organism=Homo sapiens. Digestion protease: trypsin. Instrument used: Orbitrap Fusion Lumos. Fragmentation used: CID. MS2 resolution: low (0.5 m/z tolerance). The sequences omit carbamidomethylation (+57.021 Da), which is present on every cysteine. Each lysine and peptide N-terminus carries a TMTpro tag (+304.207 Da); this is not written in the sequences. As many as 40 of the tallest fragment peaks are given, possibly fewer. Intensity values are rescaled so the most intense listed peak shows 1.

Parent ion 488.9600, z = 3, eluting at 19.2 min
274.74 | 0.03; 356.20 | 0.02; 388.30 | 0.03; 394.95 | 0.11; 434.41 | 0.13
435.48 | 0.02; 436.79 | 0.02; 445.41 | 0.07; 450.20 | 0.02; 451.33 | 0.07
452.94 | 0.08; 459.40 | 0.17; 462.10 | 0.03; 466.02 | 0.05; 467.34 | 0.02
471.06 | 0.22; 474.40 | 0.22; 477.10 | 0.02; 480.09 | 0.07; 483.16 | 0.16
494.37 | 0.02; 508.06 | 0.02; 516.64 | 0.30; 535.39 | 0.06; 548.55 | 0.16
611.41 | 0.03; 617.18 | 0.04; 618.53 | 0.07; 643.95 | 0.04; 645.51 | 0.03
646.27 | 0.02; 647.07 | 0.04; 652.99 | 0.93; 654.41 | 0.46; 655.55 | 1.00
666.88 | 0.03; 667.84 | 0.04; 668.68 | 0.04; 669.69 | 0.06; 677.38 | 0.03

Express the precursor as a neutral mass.
1463.858 Da, from (m/z − 1.00728) × 3.

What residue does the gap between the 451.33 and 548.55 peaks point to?
Gap 97.22: proline (P), residue mass 97.05.

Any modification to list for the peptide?
No, nothing to report.

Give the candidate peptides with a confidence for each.
ETPREPK
Est. probability: 95%

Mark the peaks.
b4^2 394.95
b1 or y1-17 434.41
y1 451.33
b5^2 459.40
y5^2 466.02
prec-18^3 483.16
y6^2 516.64
b2 535.39
y2 548.55
y3 677.38

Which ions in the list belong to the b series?
b2, b4 and b5.

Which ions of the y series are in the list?
y1, y2, y3, y5 and y6.

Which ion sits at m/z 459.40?
That's b5^2 at m/z 459.40, in other words the first 5 residues (ETPRE), charge 2+.

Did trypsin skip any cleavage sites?
The number of missed sites is 1: after R4.